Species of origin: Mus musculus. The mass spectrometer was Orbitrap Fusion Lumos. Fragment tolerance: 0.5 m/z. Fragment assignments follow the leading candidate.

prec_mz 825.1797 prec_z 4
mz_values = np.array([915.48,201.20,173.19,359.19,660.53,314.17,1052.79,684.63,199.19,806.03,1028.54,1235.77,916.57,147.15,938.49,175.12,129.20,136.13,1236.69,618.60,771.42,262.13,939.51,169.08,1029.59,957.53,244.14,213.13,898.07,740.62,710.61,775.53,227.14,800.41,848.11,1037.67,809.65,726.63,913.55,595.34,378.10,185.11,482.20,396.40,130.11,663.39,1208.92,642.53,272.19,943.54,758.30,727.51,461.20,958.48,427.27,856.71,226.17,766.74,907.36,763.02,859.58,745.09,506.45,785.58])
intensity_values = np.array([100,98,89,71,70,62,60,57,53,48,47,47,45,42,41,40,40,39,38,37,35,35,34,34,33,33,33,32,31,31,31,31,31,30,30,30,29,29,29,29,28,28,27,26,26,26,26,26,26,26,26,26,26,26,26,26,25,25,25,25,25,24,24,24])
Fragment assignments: no ion series assigned
ID: no confident match